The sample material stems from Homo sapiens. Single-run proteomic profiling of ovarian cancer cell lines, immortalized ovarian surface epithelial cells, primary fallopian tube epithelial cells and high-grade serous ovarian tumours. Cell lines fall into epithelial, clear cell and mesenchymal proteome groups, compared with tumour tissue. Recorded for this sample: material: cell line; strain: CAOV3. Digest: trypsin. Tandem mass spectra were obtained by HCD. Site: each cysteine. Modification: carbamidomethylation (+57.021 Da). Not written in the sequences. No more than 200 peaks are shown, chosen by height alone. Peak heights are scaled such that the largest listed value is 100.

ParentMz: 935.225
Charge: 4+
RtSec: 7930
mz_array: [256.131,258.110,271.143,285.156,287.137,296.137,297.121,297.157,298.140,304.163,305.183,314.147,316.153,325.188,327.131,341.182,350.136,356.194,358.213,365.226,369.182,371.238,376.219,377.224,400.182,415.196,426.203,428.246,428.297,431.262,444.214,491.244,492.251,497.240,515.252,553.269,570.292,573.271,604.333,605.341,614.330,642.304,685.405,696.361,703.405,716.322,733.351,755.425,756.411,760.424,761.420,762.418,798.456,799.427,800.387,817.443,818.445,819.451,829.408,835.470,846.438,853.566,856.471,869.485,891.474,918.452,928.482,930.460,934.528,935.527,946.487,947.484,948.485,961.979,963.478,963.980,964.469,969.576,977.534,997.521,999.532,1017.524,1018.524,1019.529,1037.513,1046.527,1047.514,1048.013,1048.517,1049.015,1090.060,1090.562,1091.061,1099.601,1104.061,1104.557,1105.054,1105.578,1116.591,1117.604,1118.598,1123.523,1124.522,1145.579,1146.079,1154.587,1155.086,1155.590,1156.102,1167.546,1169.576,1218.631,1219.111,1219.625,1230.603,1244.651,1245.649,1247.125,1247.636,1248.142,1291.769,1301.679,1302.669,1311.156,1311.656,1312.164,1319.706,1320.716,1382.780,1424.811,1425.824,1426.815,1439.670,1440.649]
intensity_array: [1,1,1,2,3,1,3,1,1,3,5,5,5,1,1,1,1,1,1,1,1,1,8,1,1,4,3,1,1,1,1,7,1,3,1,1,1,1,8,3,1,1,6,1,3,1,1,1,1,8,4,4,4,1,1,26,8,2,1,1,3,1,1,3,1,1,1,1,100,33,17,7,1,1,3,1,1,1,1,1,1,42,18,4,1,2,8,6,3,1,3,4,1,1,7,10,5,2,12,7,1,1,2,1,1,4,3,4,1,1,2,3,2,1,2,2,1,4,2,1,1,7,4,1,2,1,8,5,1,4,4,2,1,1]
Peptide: SLDGAAAVDSADRSPRPTSAPAITQGQVAEGGVLDASAK with an M+1 precursor
Confidence: 0.90
Modifications: none
Molecular formula: C155H258N48O59
Explained intensity: 55%
Bonds covered: 20 of 38
Protein: Protein 4.1 (EPB41, P11171)
Protein positions: 542-580
Taxon: Homo sapiens
Precursor neutral mass: 3736.871 Da (M+1 peak)
Stretches of unproven order: S1-D3, G4-A5, A7-D9, S10-A20, P21-A22, S37-K39
Assignments: 256.131 is internal SAP, 258.110 is internal AEG, 271.143 is internal GAAA, 285.156 is internal GQV, 287.137 is internal TQG, 298.140 is b3-H2O, 305.183 is y3, 314.147 is internal QGQ, 316.153 is b3, 356.194 is internal GQVA, 358.213 is y4-H2O, 376.219 is y4, 377.224 is y4 iso1, 415.196 is internal TQGQ, 426.203 is b5-H2O, 444.214 is b5, 491.244 is y5, 492.251 is y5 iso1, 497.240 is b6-H2O, 515.252 is b6, 604.333 is y6, 605.341 is y6 iso1, 703.405 is y7, 760.424 is y8, 799.427 is y9-H2O, 800.387 is b9, 817.443 is y9, 818.445 is y9 iso1, 819.451 is y9 iso2, 928.482 is y10-H2O, 930.460 is precursor-H2O^4, 946.487 is y10, 947.484 is y10 iso1, 948.485 is y10 iso2, 963.478 is b20^2, 963.980 is b20^2 iso1, 999.532 is y11-H2O, 1017.524 is y11, 1018.524 is y11 iso1, 1019.529 is y11 iso2, 1047.514 is b22^2, 1048.013 is b22^2 iso1, 1048.517 is b22^2 iso2, 1049.015 is b22^2 iso3, 1104.061 is b23^2, 1104.557 is b23^2 iso1, 1105.054 is b23^2 iso2, 1116.591 is y12, 1117.604 is y12 iso1, 1118.598 is y12 iso2, 1145.579 is b24-H2O^2, 1146.079 is b24-H2O^2 iso1, 1154.587 is b24^2, 1155.086 is b24^2 iso1, 1155.590 is b24^2 iso2, 1218.631 is b25^2, 1244.651 is y13, 1245.649 is y13 iso1, 1247.125 is b26^2, 1247.636 is b26^2 iso1, 1248.142 is b26^2 iso2, 1301.679 is y14, 1311.156 is b27^2, 1311.656 is b27^2 iso1, 1312.164 is b27^2 iso2